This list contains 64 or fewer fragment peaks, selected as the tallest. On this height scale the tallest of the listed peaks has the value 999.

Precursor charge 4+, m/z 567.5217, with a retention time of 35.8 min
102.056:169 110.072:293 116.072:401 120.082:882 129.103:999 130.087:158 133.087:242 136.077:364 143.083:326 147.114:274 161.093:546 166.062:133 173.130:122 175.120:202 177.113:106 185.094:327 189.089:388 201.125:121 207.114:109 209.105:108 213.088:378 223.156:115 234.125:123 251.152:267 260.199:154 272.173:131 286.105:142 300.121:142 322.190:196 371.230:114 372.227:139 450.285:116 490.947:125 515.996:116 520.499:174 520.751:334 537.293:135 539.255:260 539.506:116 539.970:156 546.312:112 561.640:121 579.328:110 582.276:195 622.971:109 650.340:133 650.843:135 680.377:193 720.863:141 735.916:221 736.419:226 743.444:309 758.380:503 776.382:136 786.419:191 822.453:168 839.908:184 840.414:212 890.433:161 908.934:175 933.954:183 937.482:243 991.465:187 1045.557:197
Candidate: STPDSTYSESFKDAATEKFR - 99%
Monoisotopic mass: 2266.0390 Da | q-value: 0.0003 | Organism: Homo sapiens
Fragment ions:
120.08	imm. F
161.09	a2
758.38	y13++
189.09	b2
136.08	imm. Y
520.75	y18++++ isotope
937.48	y8
840.41	y14++ isotope
175.12	y1
322.19	y2
680.38	y5
991.47	y17++
839.91	y14++
933.95	y16++
520.50	y18++++
102.06	imm. E
822.45	y7
890.43	y15++
300.12	internal PDS
650.84	y11++ isotope
650.34	y11++
450.29	y3
579.33	y4
622.97	y16+++

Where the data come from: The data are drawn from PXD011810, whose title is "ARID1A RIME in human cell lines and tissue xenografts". Taxonomy: Homo sapiens. Sample details: treatment: BRG1 immunoprecipitation; extract: chromatin-bound proteins (RIME); method: Q Exactive HF, data-dependent MS2, label-free. Digestion was done with trypsin. Spectra were acquired by HCD fragmentation.